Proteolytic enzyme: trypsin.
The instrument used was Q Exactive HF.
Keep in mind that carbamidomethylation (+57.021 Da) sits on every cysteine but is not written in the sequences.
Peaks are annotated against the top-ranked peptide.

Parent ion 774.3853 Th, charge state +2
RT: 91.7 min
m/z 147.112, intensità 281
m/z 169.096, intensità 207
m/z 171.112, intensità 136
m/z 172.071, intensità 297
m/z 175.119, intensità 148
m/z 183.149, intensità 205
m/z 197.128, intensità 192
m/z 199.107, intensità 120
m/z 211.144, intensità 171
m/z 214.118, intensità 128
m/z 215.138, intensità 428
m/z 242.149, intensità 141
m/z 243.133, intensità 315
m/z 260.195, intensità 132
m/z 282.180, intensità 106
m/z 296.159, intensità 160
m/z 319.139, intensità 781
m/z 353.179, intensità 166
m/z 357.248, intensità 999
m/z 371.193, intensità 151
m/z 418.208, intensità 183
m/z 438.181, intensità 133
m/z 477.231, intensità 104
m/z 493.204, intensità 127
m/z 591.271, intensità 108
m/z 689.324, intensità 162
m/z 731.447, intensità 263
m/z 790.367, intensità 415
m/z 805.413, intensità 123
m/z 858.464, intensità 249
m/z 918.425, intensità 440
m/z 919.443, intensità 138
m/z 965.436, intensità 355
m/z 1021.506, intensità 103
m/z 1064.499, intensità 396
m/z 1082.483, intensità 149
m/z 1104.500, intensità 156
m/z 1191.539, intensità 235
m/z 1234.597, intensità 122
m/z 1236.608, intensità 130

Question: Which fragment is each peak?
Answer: 147.112 [y1 +K], 477.231 [y4 +SEN], 591.271 [y5 +N], 805.413 [y7 +TL], 965.436 [y8 +C], 1064.499 [y9 +V], 1234.597 [y11 +GI], 243.133 [b2 +EL], 371.193 [b4 +AG], 296.159 [b3-H2O], 353.179 [b4-H2O], 215.138 [a2], 242.149 [int LAG]

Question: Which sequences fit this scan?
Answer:
1. ELAGIVCTLNSENK [0.99]

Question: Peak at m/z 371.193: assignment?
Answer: It is b4 at m/z 371.193: the first 4 residues (ELAG), charge 1+.

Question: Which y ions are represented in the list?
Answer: y1, y4, y5, y7, y8, y9 and y11.